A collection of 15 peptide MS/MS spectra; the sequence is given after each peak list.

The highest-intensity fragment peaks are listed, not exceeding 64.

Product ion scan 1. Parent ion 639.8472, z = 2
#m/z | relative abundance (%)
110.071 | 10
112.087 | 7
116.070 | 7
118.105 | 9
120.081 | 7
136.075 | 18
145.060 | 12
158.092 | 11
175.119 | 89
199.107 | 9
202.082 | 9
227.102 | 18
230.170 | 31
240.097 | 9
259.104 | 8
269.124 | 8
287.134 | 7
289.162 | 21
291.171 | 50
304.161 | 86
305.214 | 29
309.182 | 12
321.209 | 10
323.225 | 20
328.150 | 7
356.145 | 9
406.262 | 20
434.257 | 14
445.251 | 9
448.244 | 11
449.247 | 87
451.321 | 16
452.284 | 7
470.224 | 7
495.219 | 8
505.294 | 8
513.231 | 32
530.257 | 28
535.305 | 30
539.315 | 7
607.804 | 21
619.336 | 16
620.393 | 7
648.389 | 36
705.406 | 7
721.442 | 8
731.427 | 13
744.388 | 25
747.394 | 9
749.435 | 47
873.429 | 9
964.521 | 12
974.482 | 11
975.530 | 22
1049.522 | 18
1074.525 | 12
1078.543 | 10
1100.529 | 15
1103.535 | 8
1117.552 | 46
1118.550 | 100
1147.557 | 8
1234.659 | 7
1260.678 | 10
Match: [TMTpro]-TELTPEER
Confidence in the match: very high
Close rivals: none found
Chemical formula: C48[13C]7H92N12[15N]2O20; Bonds covered: 6 of 7
Fragment ions:
imm R-NH3	112.087
y1-NH3	158.092
y1	175.119
y2-NH3	287.134
y2	304.161
whole tag	305.214
int TPE	328.150
int PEE	356.145
b1	406.262
y4-NH3	513.231
y4	530.257
b2	535.305
a3	620.393
b3	648.389
a4	721.442
b4-H2O	731.427
y6	744.388
b4	749.435
y7	873.429
b6	975.530

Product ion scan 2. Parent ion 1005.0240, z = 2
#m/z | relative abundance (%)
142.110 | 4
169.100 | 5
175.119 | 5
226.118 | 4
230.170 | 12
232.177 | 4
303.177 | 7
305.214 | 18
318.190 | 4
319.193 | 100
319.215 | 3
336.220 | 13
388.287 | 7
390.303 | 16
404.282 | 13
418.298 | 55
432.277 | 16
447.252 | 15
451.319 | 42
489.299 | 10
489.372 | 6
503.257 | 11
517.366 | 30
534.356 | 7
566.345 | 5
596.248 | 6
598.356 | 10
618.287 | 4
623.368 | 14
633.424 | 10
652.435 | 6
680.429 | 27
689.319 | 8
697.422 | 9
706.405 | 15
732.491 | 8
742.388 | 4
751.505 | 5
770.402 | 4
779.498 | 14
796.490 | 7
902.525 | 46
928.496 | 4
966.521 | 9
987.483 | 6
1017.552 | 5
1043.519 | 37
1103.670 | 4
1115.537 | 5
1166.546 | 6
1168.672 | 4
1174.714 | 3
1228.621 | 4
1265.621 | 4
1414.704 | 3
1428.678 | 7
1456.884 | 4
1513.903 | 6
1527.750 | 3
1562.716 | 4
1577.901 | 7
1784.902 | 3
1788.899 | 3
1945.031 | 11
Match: [+304.2071]-LVYVC[+45.9877]DPVM[+15.9949]GDK[+304.2071]
Confidence in the match: high
Close rivals: none found
Fragment ions:
whole tag	305.214
a1	390.303
b1	418.298
y1	451.319
a2	489.372
b2	517.366
y2	566.345
y3	623.368
a3	652.435
b3	680.429
y4-CH4SO	706.405
a4	751.505
y4	770.402
b4	779.498
y6-CH4SO	902.525
b5	928.496
y6	966.521
y7-CH4SO	1017.552
b6	1043.519
y8-CH4SO	1166.546
y9-CH4SO	1265.621
y10-CH4SO	1428.678
y11-CH4SO	1527.750

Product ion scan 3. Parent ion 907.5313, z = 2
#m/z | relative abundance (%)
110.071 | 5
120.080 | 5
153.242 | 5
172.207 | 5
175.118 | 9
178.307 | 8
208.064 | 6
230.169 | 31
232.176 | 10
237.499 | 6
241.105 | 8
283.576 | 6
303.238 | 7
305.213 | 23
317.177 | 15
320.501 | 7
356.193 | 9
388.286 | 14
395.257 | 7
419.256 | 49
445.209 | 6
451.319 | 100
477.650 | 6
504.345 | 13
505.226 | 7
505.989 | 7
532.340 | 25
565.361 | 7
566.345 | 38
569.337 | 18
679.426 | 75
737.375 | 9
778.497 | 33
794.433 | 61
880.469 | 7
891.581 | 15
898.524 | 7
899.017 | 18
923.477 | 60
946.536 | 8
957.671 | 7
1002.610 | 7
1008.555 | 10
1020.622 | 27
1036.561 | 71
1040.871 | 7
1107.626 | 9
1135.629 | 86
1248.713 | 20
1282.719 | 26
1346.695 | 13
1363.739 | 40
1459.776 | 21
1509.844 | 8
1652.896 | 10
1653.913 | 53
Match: [TMTpro]-NLFDELVLDK[TMTpro]
Confidence in the match: very high
Close rivals: none found
Chemical formula: C71[13C]14H138N14[15N]4O24; Bonds covered: 8 of 9
Fragment ions:
imm F	120.080
whole tag	305.213
b1	419.256
y1	451.319
a2	504.345
int LFDE	505.226
b2	532.340
y2	566.345
y3	679.426
y4	778.497
b4	794.433
y5	891.581
precursor-H2O²⁺	898.524
precursor-NH3²⁺	899.017
b5	923.477
y6-H2O	1002.610
y6	1020.622
b6	1036.561
b7	1135.629
b8	1248.713
y8	1282.719
b9	1363.739

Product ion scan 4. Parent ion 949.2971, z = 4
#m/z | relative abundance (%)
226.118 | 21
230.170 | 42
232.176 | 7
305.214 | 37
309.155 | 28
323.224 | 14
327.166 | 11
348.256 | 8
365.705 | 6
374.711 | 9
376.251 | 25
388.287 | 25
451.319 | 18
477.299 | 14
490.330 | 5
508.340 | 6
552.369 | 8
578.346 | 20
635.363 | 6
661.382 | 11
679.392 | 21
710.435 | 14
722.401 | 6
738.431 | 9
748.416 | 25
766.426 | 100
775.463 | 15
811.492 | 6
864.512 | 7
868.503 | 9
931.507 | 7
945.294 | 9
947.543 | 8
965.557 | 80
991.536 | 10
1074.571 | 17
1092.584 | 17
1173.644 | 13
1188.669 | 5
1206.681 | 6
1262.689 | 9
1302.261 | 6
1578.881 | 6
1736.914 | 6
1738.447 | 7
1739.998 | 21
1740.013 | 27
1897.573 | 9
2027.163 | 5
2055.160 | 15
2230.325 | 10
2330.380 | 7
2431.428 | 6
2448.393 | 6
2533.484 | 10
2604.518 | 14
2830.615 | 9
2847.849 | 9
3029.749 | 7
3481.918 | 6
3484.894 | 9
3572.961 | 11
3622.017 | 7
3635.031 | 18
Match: [TMTpro]-ATTTSPQTVATTTGK[TMTpro]PSASK[TMTpro]PGTGTTK[TMTpro]
Confidence in the match: very high
Close rivals: none found
Chemical formula: C139[13C]28H285N35[15N]8O54; Bonds covered: 17 of 26
Fragment ions:
int PQ	226.118
whole tag	305.214
int PQT-H2O	309.155
int PQT	327.166
a1	348.256
b1	376.251
y1	451.319
b2	477.299
int GK[TMTpro]	490.330
y2	552.369
b3	578.346
b4-H2O	661.382
b4	679.392
y4	710.435
a5	738.431
b5-H2O	748.416
b5	766.426
int PSASK[TMTpro]	775.463
y6	868.503
y7-H2O	947.543
y7	965.557
b7	991.536
b8-H2O	1074.571
b8	1092.584
b9-H2O	1173.644
b10	1262.689
y18²⁺	1302.261
y12	1740.013
precursor²⁺	1897.573
a15	2027.163
b15	2055.160
y15	2330.380
y16	2431.428

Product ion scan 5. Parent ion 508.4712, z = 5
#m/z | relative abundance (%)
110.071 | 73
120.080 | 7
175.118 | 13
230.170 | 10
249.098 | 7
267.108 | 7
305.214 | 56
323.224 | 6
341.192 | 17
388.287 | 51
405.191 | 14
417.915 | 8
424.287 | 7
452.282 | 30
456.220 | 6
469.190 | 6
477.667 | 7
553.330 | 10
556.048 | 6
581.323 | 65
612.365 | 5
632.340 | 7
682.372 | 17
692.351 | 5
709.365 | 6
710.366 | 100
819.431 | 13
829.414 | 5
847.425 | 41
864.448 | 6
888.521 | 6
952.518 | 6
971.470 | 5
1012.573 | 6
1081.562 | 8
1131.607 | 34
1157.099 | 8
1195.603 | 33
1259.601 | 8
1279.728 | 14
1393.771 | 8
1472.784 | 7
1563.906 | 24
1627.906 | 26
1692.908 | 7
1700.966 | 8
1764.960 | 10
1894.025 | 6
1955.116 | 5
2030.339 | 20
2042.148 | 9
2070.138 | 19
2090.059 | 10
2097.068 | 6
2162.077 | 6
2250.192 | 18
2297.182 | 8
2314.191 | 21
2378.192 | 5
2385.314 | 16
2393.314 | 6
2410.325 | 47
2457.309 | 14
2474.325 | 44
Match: [TMTpro]-FEEHK[TMTpro]NEK[TMTpro]DM[Oxidation]M[Oxidation]R
Confidence in the match: very high
Close rivals: none found
Chemical formula: C90[13C]21H179N23[15N]6O33S2; Bonds covered: 9 of 11
Fragment ions:
imm H	110.071
imm F	120.080
y1	175.118
whole tag	305.214
y3-CH4SO	405.191
a1	424.287
b1	452.282
y3	469.190
a2	553.330
b2	581.323
a3	682.372
b3-H2O	692.351
b3	710.366
a4	819.431
b4-H2O	829.414
b4	847.425
y5-CH4SO	952.518
y6-CH4SO	1081.562
y7-CH4SO	1195.603
y7	1259.601
b5	1279.728
b6	1393.771
y8-CH4SO	1627.906
y9-CH4SO	1764.960
b8	1955.116
a9	2042.148
b9	2070.138

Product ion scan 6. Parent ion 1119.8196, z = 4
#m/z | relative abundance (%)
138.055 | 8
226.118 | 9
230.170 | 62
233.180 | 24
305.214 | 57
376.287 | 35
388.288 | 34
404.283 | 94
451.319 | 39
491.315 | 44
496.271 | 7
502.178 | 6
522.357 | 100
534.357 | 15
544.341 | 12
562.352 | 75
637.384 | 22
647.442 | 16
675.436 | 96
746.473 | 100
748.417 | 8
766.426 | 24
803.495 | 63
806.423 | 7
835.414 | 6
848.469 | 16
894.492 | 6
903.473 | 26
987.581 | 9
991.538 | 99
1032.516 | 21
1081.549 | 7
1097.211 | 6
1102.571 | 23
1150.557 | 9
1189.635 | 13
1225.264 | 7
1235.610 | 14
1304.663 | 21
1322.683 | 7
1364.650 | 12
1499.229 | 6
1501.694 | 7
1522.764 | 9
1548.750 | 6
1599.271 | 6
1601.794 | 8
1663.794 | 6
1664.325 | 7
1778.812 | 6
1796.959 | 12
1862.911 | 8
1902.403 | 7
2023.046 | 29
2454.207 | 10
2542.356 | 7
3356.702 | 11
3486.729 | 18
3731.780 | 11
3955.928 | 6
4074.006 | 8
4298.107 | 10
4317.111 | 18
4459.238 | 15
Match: [TMTpro]-VSALAGPSSDDENEEESK[TMTpro]PEK[TMTpro]EDEPQEDAK[TMTpro]
Confidence in the match: very high
Close rivals: none found
Chemical formula: C164[13C]28H307N39[15N]8O73; Bonds covered: 20 of 29
Fragment ions:
int PQ	226.118
whole tag	305.214
a1	376.287
b1	404.283
y1	451.319
b2	491.315
y6²⁺	496.271
int ENEE	502.178
y2	522.357
a3	534.357
b3-H2O	544.341
b3	562.352
y3	637.384
a4	647.442
b4	675.436
b5	746.473
y4-H2O	748.417
y4	766.426
b6	803.495
int EK[TMTpro]ED	806.423
y5	894.492
int PEK[TMTpro]ED	903.473
b8	987.581
y6	991.538
int PEK[TMTpro]EDE	1032.516
y7-H2O	1102.571
b10	1189.635
y24³⁺	1225.264
y8	1235.610
b11	1304.663
y9	1364.650
y10	1796.959
y12	2023.046
b18	2454.207
b23	3356.702

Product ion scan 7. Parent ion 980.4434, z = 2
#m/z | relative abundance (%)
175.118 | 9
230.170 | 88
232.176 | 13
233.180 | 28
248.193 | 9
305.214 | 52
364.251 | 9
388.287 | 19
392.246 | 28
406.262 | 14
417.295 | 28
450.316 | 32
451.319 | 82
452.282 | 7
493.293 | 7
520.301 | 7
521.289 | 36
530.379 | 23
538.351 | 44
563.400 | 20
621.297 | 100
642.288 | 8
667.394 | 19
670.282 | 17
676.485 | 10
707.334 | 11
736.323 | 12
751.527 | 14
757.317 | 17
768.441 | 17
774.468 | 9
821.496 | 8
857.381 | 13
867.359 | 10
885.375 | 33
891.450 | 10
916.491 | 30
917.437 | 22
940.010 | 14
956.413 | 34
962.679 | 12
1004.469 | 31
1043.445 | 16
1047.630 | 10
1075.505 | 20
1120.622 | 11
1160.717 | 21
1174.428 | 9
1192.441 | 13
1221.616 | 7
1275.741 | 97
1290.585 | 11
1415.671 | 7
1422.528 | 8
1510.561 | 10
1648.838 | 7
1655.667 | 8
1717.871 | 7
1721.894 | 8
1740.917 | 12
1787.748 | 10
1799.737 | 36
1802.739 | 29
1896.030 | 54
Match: [+304.2071]-SEC[+45.9877]SQASC[+45.9877]TESK[+304.2071]
Confidence in the match: high
Close rivals: none found
Fragment ions:
whole tag	305.214
a1	364.251
b1	392.246
y1	451.319
a2	493.293
b2	521.289
y2	538.351
a3	642.288
y3	667.394
b3	670.282
b4	757.317
y4	768.441
a5	857.381
b5-H2O	867.359
b5	885.375
y5	917.437
b6	956.413
y6	1004.469
b7	1043.445
y7	1075.505
b8-H2O	1174.428
b8	1192.441
y9	1290.585
b10	1422.528

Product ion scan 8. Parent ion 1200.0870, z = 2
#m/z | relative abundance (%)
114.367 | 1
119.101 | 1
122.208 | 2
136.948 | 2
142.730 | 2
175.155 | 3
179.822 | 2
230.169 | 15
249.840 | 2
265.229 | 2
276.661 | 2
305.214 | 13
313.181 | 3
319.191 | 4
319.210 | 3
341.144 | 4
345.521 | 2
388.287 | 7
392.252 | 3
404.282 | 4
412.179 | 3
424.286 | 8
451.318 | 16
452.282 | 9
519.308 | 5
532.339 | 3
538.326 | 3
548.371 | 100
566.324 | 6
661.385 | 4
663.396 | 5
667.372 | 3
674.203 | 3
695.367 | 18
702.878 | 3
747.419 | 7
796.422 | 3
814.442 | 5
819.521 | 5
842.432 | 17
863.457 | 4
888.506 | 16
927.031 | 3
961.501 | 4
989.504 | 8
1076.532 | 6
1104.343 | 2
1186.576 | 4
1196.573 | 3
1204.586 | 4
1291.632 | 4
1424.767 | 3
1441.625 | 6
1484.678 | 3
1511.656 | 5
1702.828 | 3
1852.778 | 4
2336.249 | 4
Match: [+304.2071]-FNEFFSQSC[+45.9877]APGADPK[+304.2071]
Confidence in the match: high
Close rivals: none found
Fragment ions:
whole tag	305.214
int PGAD	341.144
a1	424.286
y1	451.318
b1	452.282
a2	538.326
y2	548.371
b2	566.324
y3	663.396
a3	667.372
b3	695.367
a4	814.442
b4	842.432
y6	888.506
a5	961.501
b5	989.504
b6	1076.532
b7-H2O	1186.576
b7	1204.586
b8	1291.632
b10	1511.656

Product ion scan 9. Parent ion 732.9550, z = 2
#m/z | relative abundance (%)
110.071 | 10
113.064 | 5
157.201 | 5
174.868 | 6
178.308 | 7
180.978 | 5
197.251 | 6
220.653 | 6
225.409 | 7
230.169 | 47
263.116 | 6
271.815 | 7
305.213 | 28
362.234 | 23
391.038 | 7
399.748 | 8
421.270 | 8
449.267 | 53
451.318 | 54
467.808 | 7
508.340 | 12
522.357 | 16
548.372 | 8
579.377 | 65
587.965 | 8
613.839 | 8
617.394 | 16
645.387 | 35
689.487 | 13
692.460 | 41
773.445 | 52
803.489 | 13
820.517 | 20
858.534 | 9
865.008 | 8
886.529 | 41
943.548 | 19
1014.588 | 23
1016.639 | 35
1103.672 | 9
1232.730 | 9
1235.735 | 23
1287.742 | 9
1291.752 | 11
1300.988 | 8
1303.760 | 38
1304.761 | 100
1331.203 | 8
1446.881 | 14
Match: [TMTpro]-GSPVQLGAK[TMTpro]
Confidence in the match: very high
Close rivals: none found
Chemical formula: C53[13C]14H115N13[15N]4O18; Bonds covered: 7 of 8
Fragment ions:
whole tag	305.213
b1	362.234
a2	421.270
b2	449.267
y1	451.318
y2	522.357
y3	579.377
a4	617.394
b4	645.387
y4	692.460
b5	773.445
y5-NH3	803.489
y5	820.517
a6	858.534
b6	886.529
b7	943.548
b8	1014.588
y7	1016.639
y8	1103.672

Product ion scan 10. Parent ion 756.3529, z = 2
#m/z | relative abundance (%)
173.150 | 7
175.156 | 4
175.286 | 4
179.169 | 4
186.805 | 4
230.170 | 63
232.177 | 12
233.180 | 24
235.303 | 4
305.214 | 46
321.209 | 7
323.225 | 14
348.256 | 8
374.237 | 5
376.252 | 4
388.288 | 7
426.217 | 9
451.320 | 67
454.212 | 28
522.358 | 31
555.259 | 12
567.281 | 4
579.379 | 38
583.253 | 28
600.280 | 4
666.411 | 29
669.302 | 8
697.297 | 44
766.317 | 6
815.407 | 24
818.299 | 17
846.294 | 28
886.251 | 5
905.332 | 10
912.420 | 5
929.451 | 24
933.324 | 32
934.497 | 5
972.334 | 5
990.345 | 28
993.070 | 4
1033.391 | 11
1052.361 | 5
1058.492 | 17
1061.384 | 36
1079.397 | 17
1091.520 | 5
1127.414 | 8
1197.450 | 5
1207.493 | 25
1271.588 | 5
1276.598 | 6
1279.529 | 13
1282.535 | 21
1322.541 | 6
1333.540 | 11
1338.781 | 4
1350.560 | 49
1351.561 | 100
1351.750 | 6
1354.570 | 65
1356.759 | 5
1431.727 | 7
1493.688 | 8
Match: [+304.2071]-C[+45.9877]ENC[+45.9877]SGAK[+304.2071]
Confidence in the match: high
Close rivals: none found
Fragment ions:
whole tag	305.214
a1	426.217
y1	451.320
b1	454.212
y2	522.358
a2	555.259
y3	579.379
b2	583.253
y4	666.411
a3	669.302
b3	697.297
y5	815.407
a4	818.299
b4	846.294
a5	905.332
y6-NH3	912.420
y6	929.451
b5	933.324
b6-H2O	972.334
b6	990.345
a7	1033.391
y7	1058.492
b7	1061.384

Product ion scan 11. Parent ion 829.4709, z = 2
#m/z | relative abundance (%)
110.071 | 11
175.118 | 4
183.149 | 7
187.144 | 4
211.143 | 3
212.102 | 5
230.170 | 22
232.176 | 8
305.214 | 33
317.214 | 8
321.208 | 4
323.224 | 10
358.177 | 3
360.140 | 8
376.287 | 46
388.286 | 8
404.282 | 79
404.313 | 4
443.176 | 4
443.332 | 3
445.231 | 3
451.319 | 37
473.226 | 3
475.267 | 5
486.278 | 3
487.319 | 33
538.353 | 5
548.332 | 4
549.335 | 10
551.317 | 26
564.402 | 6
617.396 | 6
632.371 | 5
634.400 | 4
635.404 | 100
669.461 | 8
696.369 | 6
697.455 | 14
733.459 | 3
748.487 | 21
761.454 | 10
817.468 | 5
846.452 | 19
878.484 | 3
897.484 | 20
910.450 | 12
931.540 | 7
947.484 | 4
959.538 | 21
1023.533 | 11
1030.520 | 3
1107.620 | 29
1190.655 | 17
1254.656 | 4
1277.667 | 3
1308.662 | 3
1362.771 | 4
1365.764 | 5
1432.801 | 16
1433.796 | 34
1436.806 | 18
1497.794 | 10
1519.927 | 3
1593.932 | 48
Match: [+304.2071]-VM[+15.9949]PIC[+45.9877]LPSK[+304.2071]
Confidence in the match: high
Close rivals: none found
Fragment ions:
int PI-CO	183.149
int PI	211.143
whole tag	305.214
int M[+15.9949]PI	358.177
int PIC[+45.9877]	360.140
a1	376.287
b1	404.282
y1	451.319
int PIC[+45.9877]L	473.226
b2-CH4SO	487.319
y2	538.353
b2	551.317
y3-H2O	617.396
y3	635.404
b4-CH4SO	697.455
a4	733.459
y4	748.487
b4	761.454
b5-CH4SO	846.452
y5	897.484
b5	910.450
b6-CH4SO	959.538
b6	1023.533
y7	1107.620
y8-CH4SO	1190.655
y8	1254.656

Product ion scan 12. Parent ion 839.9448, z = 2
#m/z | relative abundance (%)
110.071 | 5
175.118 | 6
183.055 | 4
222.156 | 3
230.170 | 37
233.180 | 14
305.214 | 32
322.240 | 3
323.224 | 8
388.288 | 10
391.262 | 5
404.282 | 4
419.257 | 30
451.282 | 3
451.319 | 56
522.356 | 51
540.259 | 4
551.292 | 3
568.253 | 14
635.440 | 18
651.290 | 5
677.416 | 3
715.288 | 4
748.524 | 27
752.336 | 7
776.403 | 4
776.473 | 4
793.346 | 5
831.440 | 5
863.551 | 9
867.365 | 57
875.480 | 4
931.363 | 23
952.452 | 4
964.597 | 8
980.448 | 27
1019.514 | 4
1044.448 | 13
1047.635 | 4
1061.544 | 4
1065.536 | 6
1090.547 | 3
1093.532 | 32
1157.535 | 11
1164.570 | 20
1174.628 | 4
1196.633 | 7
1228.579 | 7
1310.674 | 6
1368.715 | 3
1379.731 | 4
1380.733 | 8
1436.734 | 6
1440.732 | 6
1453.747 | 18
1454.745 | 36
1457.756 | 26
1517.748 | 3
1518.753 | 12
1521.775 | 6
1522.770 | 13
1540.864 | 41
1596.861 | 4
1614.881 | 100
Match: [+304.2071]-NC[+45.9877]M[+15.9949]TDLLAK[+304.2071]
Confidence in the match: high
Close rivals: none found
Fragment ions:
whole tag	305.214
a1	391.262
b1	419.257
y1	451.319
y2	522.356
a2	540.259
b2	568.253
y3	635.440
b3-CH4SO	651.290
b3	715.288
y4	748.524
b4-CH4SO	752.336
y5	863.551
b5-CH4SO	867.365
b5	931.363
y6	964.597
b6-CH4SO	980.448
b6	1044.448
y7-CH4SO	1047.635
b7-CH4SO	1093.532
b7	1157.535
b8-CH4SO	1164.570
y8-CH4SO	1196.633
b8	1228.579

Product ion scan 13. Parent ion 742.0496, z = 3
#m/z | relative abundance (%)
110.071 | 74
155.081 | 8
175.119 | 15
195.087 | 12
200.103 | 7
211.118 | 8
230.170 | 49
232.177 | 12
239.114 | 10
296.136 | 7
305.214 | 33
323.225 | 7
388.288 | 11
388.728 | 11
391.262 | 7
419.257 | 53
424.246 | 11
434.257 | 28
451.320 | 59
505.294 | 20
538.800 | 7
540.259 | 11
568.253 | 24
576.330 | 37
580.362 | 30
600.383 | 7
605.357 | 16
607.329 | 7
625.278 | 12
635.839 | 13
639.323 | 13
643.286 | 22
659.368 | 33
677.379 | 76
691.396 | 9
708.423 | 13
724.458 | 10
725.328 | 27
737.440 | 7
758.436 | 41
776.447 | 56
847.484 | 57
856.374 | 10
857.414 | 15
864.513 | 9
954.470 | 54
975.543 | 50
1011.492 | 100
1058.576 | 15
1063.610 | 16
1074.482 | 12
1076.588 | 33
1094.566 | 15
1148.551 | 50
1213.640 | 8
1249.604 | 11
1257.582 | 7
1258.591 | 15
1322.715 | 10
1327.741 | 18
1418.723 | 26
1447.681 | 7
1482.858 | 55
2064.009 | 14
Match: [+304.2071]-EAATVAQTHGPC[+45.9877]QEK[+304.2071]
Confidence in the match: high
Close rivals: none found
Fragment ions:
imm H	110.071
int GP	155.081
int HG	195.087
int AQ	200.103
int TH-CO	211.118
int TH	239.114
int THG	296.136
whole tag	305.214
b1	434.257
y1	451.320
b2	505.294
b3	576.330
y2	580.362
b9²⁺	607.329
b10²⁺	635.839
b4-H2O	659.368
b4	677.379
y3-NH3	691.396
y3	708.423
b5-H2O	758.436
b5	776.447
b6	847.484
y4	857.414
y5	954.470
b7	975.543
y6	1011.492
b8-H2O	1058.576
b8	1076.588
y7	1148.551
b9	1213.640
y8	1249.604

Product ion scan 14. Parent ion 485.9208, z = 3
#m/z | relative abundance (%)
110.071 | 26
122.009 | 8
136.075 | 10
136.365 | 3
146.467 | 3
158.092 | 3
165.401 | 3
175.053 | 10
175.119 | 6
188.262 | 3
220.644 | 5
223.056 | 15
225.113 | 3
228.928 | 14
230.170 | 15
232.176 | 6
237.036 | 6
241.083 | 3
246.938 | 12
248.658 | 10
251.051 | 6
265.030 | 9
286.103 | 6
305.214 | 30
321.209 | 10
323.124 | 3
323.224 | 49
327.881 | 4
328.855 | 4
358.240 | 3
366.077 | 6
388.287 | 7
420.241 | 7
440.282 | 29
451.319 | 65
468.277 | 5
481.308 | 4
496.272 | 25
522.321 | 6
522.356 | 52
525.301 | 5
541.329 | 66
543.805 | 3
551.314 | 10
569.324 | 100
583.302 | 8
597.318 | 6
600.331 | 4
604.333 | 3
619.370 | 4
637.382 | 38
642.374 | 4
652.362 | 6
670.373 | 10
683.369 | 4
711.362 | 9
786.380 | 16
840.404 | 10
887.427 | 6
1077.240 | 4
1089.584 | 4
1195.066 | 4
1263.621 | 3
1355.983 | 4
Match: [+304.2071]-TYTC[+45.9877]DAK[+304.2071]
Confidence in the match: high
Close rivals: none found
Fragment ions:
imm Y	136.075
int TC[+45.9877]-CO	223.056
int C[+45.9877]D-CO	237.036
int TC[+45.9877]	251.051
int C[+45.9877]D	265.030
whole tag	305.214
int TC[+45.9877]D	366.077
y1	451.319
y2	522.356
a2	541.329
b2-H2O	551.314
b2	569.324
y3-H2O	619.370
y3	637.382
a3	642.374
b3-H2O	652.362
b3	670.373
y4	786.380
y5	887.427

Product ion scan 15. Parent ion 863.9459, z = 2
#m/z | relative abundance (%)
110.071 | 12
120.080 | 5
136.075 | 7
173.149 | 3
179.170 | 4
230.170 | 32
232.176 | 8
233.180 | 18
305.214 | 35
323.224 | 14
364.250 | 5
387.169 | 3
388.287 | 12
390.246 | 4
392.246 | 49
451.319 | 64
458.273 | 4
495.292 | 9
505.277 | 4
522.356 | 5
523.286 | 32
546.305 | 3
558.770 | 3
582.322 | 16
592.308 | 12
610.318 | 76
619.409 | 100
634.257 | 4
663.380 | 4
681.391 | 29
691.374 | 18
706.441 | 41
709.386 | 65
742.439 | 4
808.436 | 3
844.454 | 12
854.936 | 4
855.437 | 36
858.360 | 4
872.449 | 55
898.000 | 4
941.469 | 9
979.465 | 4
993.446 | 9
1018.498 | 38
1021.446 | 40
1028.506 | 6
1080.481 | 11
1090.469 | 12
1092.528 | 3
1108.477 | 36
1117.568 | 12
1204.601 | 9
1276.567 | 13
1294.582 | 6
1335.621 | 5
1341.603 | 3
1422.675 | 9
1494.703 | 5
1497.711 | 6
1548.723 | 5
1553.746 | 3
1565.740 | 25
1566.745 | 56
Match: [+304.2071]-SMSVYC[+45.9877]SPAK[+304.2071]
Confidence in the match: high
Close rivals: none found
Fragment ions:
imm Y	136.075
whole tag	305.214
a1	364.250
b1	392.246
y1	451.319
a2	495.292
b2-H2O	505.277
y2	522.356
b2	523.286
a3	582.322
b3-H2O	592.308
b3	610.318
y3	619.409
a4	681.391
b4-H2O	691.374
y4	706.441
b4	709.386
a5	844.454
precursor-H2O²⁺	854.936
y5	855.437
b5	872.449
a6	993.446
y6	1018.498
b6	1021.446
a7	1080.481
b7-H2O	1090.469
b7	1108.477
y7	1117.568
y8	1204.601
b9	1276.567

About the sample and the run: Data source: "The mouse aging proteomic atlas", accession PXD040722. Organism: Mus musculus. Enzyme used for proteolysis: trypsin. Instrument for these spectra: Orbitrap Fusion Lumos.